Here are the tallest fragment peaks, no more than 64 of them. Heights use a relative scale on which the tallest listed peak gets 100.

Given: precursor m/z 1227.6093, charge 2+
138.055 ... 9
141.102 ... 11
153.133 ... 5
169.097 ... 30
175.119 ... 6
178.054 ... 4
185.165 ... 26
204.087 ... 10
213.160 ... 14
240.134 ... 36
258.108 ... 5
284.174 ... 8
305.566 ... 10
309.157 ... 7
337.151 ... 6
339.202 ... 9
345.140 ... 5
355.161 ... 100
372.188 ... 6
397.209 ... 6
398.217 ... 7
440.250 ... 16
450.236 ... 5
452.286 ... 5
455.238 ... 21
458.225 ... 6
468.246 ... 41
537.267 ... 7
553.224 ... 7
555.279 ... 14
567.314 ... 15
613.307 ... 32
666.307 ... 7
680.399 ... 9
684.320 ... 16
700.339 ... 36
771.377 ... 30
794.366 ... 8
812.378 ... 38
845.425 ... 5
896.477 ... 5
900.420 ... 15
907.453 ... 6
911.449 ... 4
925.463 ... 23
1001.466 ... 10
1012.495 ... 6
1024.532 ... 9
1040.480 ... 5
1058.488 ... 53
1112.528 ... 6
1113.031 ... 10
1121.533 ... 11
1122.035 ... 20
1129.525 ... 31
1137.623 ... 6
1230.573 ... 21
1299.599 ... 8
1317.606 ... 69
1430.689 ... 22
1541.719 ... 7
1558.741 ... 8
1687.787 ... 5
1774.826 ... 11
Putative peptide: VIPAADLSEQISTAGTEASGTGNMK(+6)
Estimated probability: 99%
Runners-up: none close
Chemical formula: C95[13C]6H170N28O40S
Precursor error: -0.4 ppm
Matched intensity: 76%
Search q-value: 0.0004
Neutral mass: 2453.204 Da
Order taken from the database: V1-I2, P3-A5, G20-T21
Fragment matches: PA-CO internal = 141.102, y1 = 153.133, PA internal = 169.097, a2 = 185.165, b2 = 213.160, PAA internal = 240.134, EQ internal = 258.108, y2 = 284.174, SEQ internal = 345.140, PAAD internal = 355.161, y3 = 398.217, b5 = 452.286, y4 = 455.238, LSEQ internal = 458.225, PAADL internal = 468.246, PAADLS internal = 555.279, b6 = 567.314, y6 = 613.307, b7 = 680.399, y7 = 700.339, y8 = 771.377, b9 = 896.477, y9 = 900.420, y10 = 1001.466, b10 = 1024.532, y11-H2O = 1040.480, y11 = 1058.488, y23^2 = 1121.533, y23^2 isotope = 1122.035, y12 = 1129.525, b11 = 1137.623, y13 = 1230.573, y14-H2O = 1299.599, y14 = 1317.606, y15 = 1430.689, y16-NH3 = 1541.719, y16 = 1558.741, y17 = 1687.787, y18 = 1774.826

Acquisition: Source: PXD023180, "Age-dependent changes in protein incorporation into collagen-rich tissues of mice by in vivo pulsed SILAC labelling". This sample is of Mus musculus origin. Experimental condition: treatment: pulsed SILAC heavy lysine diet. Peptides were produced with trypsin as the protease. The experiment used HCD for fragmentation.